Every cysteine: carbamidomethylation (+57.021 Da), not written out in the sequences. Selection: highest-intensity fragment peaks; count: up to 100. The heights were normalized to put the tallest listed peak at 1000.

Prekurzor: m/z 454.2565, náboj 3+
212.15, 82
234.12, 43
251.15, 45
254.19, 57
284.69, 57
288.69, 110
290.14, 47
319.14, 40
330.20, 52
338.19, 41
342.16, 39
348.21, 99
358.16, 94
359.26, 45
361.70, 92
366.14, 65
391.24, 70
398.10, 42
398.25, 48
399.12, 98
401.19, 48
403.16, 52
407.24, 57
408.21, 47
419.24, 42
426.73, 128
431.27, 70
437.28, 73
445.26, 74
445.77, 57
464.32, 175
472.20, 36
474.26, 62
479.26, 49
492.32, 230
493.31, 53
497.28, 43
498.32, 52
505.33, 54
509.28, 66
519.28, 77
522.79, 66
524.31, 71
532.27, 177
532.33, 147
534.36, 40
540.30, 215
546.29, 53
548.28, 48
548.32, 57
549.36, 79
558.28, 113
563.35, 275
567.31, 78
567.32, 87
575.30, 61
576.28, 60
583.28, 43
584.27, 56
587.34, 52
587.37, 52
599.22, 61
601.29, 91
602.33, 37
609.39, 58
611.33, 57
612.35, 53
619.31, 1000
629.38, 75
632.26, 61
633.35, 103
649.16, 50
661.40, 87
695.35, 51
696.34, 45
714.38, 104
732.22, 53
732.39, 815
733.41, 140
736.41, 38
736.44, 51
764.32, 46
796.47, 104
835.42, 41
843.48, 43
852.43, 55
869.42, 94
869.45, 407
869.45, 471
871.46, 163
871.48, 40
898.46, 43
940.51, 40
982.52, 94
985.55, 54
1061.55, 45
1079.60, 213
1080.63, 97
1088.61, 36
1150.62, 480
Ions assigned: 290.14 -> y2+ +DR | 532.27 -> y4+ +LE | 619.31 -> y5+ +S | 732.39 -> y6+ +L | 869.45 -> y7+ +H | 982.52 -> y8+ +L | 1079.60 -> y9+ +P | 540.30 -> y9++ | 1150.62 -> y10+ +A | 492.32 -> b5+ | 629.38 -> b6+ +H | 601.29 -> y5-H2O+ | 714.38 -> y6-H2O+ | 852.43 -> y7-NH3+ | 1061.55 -> y9-H2O+ | 567.31 -> y10-NH3++ | 464.32 -> a5+ | 251.15 -> int(LH) | 419.24 -> int(APLH) | 661.40 -> int(PLHLSL)
Interpretation: PIAPLHLSLEDR
How sure: 99%
Could also be: none
Molecular formula: C61H101N17O18 | Calculated monoisotopic mass: 1359.7510 Da | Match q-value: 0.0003

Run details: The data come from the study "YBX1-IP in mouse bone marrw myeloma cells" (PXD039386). Sample source (organism): Mus musculus. Conditions of this sample: material: bone marrow myeloma cells; treatment: immunoprecipitation with anti-YBX1 antibody; extract: YBX1 immunoprecipitate, in-gel trypsin digest. Digestion enzyme: trypsin. Mass spectrometer: Q Exactive HF. Fragmentation method: CID.